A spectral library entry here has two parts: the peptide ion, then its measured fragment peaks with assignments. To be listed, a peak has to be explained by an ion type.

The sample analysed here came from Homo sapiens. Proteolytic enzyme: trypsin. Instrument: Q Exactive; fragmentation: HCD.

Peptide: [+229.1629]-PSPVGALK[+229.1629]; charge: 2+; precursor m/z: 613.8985
    230.171 | 100 tag ion
    376.277 | 24 y(1)
    386.261 | 7 a(2)
    414.255 | 11 b(2)
    489.361 | 5 y(2)
    560.398 | 3 y(3)
    582.383 | 3 a(4)
    604.893 | 2 precursor-H2O 2+
    610.377 | 4 b(4)
    617.420 | 10 y(4)
    667.403 | 3 b(5)
    710.440 | 2 a(6)
    716.484 | 2 y(5)
    738.436 | 5 b(6)
    813.541 | 16 y(6)
    851.521 | 3 b(7)
    900.575 | 4 y(7)
Est. probability: 0.98

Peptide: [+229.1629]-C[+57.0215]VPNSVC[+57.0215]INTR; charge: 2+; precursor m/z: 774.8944
    112.087 | 7 immonium R-NH3
    133.043 | 9 immonium C(cam)
    158.092 | 6 y(1)-NH3
    175.119 | 23 y(1)
    230.170 | 100 tag ion
    299.135 | 8 PNS internal
    362.206 | 33 a(1)
    373.182 | 9 y(3)-NH3
    390.202 | 100 b(1)
    461.275 | 31 a(2)
    489.269 | 47 b(2)
    700.364 | 7 b(4)
    766.378 | 8 precursor-NH3 2+
    769.388 | 6 b(5)-H2O
    787.397 | 14 b(5)
    849.422 | 8 y(7)
    963.464 | 7 y(8)
    1043.485 | 8 y(9)-NH3
    1046.492 | 12 b(7)
    1060.520 | 92 y(9)
    1159.585 | 22 b(8)
Est. probability: 0.99

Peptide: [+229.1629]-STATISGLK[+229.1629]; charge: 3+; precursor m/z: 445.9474
    230.170 | 57 tag ion
    317.201 | 8 b(1)
    376.276 | 100 y(1)
    390.254 | 5 a(2)
    418.250 | 23 b(2)
    461.293 | 11 a(3)
    489.286 | 50 b(3)
    489.359 | 25 y(2)
    546.380 | 29 y(3)
    562.339 | 15 a(4)
    572.323 | 40 b(4)-H2O
    590.332 | 67 b(4)
    633.413 | 41 y(4)
    703.420 | 6 b(5)
    790.448 | 4 b(6)
Est. probability: 0.99

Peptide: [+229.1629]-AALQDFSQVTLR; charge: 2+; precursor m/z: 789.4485
    101.071 | 7 immonium Q
    112.087 | 4 immonium R-NH3
    120.081 | 38 immonium F
    158.092 | 6 y(1)-NH3
    175.119 | 21 y(1)
    230.170 | 100 tag ion
    273.213 | 8 a(1)
    301.208 | 16 b(1)
    344.253 | 6 a(2)
    372.246 | 16 b(2)
    485.329 | 8 b(3)
    613.388 | 7 b(4)
    728.415 | 25 b(5)
    850.479 | 21 y(7)
    875.484 | 7 b(6)
    962.519 | 4 b(7)
    965.509 | 5 y(8)
    1090.574 | 5 b(8)
    1093.561 | 7 y(9)
    1206.643 | 5 y(10)
    1277.692 | 9 y(11)
Est. probability: 0.99

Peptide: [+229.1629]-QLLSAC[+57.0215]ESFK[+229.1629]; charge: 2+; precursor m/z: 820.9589
    120.081 | 16 immonium F
    230.170 | 100 tag ion
    330.234 | 17 a(1)
    358.229 | 45 b(1)
    376.276 | 31 y(1)
    443.322 | 8 a(2)
    471.315 | 37 b(2)
    523.347 | 10 y(2)
    584.397 | 19 b(3)
    610.378 | 17 y(3)
    671.432 | 12 b(4)
    722.397 | 10 y(4)-NH3
    739.415 | 4 y(4)
    742.470 | 6 b(5)
    812.449 | 5 precursor-NH3 2+
    899.445 | 9 y(5)
    902.494 | 6 b(6)
    970.482 | 10 y(6)
    1031.535 | 7 b(7)
    1057.520 | 18 y(7)
    1153.590 | 6 y(8)-NH3
    1170.598 | 10 y(8)
    1265.637 | 4 b(9)
    1283.688 | 10 y(9)
Est. probability: 0.99